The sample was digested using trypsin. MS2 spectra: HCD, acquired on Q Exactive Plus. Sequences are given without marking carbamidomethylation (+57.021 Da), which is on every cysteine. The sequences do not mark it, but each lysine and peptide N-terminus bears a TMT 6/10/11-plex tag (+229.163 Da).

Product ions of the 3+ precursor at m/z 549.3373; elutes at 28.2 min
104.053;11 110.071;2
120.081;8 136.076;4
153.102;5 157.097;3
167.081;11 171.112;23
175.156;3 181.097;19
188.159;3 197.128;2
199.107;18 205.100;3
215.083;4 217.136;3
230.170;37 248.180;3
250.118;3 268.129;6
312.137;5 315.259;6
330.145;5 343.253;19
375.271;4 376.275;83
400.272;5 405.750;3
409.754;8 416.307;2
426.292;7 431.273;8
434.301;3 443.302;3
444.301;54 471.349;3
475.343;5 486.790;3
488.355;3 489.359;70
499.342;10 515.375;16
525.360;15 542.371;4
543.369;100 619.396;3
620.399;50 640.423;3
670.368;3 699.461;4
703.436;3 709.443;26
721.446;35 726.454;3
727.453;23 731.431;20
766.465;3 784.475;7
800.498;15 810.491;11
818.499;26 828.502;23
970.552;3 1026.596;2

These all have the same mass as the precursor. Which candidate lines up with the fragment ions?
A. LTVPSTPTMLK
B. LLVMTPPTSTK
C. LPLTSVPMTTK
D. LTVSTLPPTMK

A; LTVPSTPTMLK. Match counts for b and y ions: 13 for A, 2 for B, 2 for C and 4 for D.

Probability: 0.99
Fragment annotation:
m/z 376.275: y1
m/z 489.359: y2
m/z 620.399: y3
m/z 721.446: y4
m/z 818.499: y5
m/z 409.754: y5++
m/z 343.253: b1
m/z 444.301: b2
m/z 543.369: b3
m/z 640.423: b4
m/z 727.453: b5
m/z 828.502: b6
m/z 1026.596: b8
m/z 471.349: y2-H2O
m/z 703.436: y4-H2O
m/z 426.292: b2-H2O
m/z 525.360: b3-H2O
m/z 709.443: b5-H2O
m/z 810.491: b6-H2O
m/z 315.259: a1
m/z 416.307: a2
m/z 515.375: a3
m/z 699.461: a5
m/z 171.112: int TP-CO
m/z 181.097: int TP-H2O
m/z 197.128: int VP
m/z 199.107: int TP
m/z 312.137: int PTM-H2O
m/z 330.145: int PTM
m/z 104.053: imm(M)
m/z 230.170: intact tag